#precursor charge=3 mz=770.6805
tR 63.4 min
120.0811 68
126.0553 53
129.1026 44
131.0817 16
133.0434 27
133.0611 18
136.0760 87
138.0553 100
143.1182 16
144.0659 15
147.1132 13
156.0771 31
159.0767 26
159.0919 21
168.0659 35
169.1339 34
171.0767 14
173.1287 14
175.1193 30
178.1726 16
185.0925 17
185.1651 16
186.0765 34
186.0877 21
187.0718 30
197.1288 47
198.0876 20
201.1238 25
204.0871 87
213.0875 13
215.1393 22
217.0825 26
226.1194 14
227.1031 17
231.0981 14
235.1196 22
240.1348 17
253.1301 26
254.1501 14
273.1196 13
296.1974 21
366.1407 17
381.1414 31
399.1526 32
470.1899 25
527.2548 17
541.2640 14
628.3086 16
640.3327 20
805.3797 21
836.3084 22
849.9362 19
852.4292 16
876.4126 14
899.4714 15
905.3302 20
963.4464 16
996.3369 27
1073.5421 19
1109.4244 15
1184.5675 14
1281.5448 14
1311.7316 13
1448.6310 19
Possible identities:
1) KESESC(+57.02)DC(+57.02)LQGFQLTHSLGGG (90%)
Modified residues: carbamidomethylation on C6 and carbamidomethylation on C8 | Theoretical neutral mass: 2309.0052 Da | Precursor mass error: +6.2 ppm | Bonds covered: 7 of 20 | Precursor neutral mass: 2309.020 Da | Specificity: one end was not made by the enzyme | Order not shown by the fragments: K1-D7, G11-L14, H16-G19
Assigned peaks: y2 at 133.0611, y6 at 527.2548, y7 at 628.3086, y11 at 1073.5421, b7 at 836.3084, b8 at 996.3369, b9 at 1109.4244, y9-NH3 at 852.4292, y12-NH3 at 1184.5675, b2-H2O at 240.1348, imm(F) at 120.0811, imm(C(cam)) at 133.0434

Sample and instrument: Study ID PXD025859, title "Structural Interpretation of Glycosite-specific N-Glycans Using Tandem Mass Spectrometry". Conditions of this sample: organism: Mus musculus; material: brain; treatment: sialidase. Digestion was done with trypsin. The instrument was Orbitrap Fusion Lumos, and the fragmentation method was HCD.